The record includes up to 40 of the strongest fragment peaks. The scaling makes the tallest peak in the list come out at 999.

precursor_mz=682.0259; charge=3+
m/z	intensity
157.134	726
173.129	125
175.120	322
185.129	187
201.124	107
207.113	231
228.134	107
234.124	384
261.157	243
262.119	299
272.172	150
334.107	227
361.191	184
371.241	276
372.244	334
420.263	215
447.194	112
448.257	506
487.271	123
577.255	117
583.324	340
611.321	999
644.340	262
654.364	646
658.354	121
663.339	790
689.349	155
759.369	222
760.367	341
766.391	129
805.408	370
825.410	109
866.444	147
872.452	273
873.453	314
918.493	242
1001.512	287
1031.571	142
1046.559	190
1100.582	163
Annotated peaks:
261.157,y2
689.349,y6
1046.559,y9
644.340,y11 2+
766.391,y13 2+
866.444,y15 2+
185.129,b2
157.134,a2
Putative peptide: AIQSLEDQLTQKGEEINK, probability 0.90
Mods: none; Molecular formula: C86H146N24O33; Calculated mass: 2043.0484 Da; Precursor mass error: +3.6 ppm; Share of listed intensity explained: 18%; Cleavages seen: 7 of 17; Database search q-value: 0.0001; Source protein: Prefoldin subunit 2 (101744616, A0A8R1WHI3); Location: 90-107; Taxon: Bombyx mori; Observed mass: 2043.056 Da; Residues whose order the peaks leave open: A1-I2, S4-L5, E6-D7, Q8-L9, T10-K12, G13-I16, N17-K18
Likely interfering peptide: DAM[+15.9949]LITSEAEIR, charge 2, m/z 682.84; its peaks: y1 175.120, b3 334.107, b4 447.194, y7 805.408, y8 918.493, y9 1031.571

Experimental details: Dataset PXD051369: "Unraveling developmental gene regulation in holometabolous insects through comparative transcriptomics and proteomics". This one is from Bombyx mori. Sample conditions: material: whole animal; time: pupa, day 3 post-pupation; stage: pupa. enzyme=trypsin. Spectra were acquired by HCD fragmentation; the instrument was Orbitrap Exploris 480.